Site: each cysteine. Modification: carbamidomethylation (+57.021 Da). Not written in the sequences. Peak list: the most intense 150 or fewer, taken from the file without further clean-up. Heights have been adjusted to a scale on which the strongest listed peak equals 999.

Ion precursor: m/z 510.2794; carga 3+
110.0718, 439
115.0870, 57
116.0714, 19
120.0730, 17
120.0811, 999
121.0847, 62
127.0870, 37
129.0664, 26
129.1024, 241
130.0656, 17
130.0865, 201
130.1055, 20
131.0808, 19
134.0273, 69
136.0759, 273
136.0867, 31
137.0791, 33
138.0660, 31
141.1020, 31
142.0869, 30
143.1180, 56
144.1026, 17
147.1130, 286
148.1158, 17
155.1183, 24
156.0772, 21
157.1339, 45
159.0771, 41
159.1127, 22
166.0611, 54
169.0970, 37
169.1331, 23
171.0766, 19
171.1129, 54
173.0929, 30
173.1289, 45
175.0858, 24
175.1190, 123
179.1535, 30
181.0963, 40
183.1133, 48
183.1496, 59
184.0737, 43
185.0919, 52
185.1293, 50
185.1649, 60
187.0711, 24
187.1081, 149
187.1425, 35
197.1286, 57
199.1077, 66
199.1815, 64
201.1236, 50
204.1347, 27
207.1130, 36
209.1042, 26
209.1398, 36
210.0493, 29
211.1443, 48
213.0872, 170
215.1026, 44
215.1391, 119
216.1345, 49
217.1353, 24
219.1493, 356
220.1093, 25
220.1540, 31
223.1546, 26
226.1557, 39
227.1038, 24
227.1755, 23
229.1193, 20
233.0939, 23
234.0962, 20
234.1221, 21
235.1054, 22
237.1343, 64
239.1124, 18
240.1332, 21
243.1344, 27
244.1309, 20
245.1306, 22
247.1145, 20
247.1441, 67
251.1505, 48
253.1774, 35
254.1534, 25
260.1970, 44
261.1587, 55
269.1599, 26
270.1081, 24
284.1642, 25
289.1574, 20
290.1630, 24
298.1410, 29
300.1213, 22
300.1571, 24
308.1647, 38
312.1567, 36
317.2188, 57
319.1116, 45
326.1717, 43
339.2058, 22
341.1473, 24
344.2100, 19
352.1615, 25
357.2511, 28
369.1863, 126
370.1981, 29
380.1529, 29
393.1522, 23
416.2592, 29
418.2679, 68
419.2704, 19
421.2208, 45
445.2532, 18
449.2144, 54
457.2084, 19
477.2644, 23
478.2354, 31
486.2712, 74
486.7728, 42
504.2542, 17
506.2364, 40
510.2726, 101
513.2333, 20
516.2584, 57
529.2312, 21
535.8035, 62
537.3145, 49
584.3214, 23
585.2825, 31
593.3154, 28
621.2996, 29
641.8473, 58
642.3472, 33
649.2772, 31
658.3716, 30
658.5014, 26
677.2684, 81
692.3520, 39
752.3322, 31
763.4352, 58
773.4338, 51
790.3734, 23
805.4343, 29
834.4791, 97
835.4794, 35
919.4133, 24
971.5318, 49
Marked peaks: y1 = 147.11, y2 = 260.20, y3 = 317.22, y3^2 = 159.11, y4 = 418.27, y7 = 763.44, y8 = 834.48, y9 = 971.53, y9^2 = 486.27, y10^2 = 535.80, y11^2 = 593.32, y12^2 = 641.85, b2 = 247.14, y1-H2O = 129.10, y1-NH3 = 130.09, y4-NH3^2 = 201.12, y9-H2O^2 = 477.26, y11-H2O^2 = 584.32, a2 = 219.15, int(TG-CO) = 131.08, int(GI-CO) = 143.12, int(TG) = 159.08, int(GI) = 171.11, int(AT) = 173.09, int(PD-CO) = 185.09, int(DV-CO) = 187.11, int(IT-CO) = 187.14, int(IT-H2O) = 197.13, int(HA) = 209.10, int(VH-CO) = 209.14, int(PD) = 213.09, int(DV) = 215.10, int(IT) = 215.14, int(FP-CO) = 217.14, int(TM) = 233.09, int(VH) = 237.13, int(FP) = 245.13, int(PDV) = 312.16, int(DVH) = 352.16, int(PDVH) = 449.21, int(PDVHAT) = 621.30, Imm-H = 110.07, Imm-F = 120.08, Imm-F iso1 = 121.08, y1-H2O iso1 = 130.11, y1 iso1 = 148.12, a2 iso1 = 220.15, y4 iso1 = 419.27, y9^2 iso1 = 486.77, y12^2 iso1 = 642.35, y8 iso1 = 835.48
Interpretation: VFPDVHATMITGIK
Confidence in the match: 0.99
PTMs: none
Formula: C70H113N17O19S
Theoretical neutral mass: 1527.8119 Da
Precursor mass error: +2.9 ppm
Share of listed intensity explained: 56%
Bonds covered: 10 of 13

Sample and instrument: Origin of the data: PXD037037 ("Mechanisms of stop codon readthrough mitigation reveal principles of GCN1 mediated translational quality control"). The study's record names Caenorhabditis elegans and Homo sapiens. The sample was digested using trypsin. Spectra were recorded on Q Exactive HF using HCD fragmentation.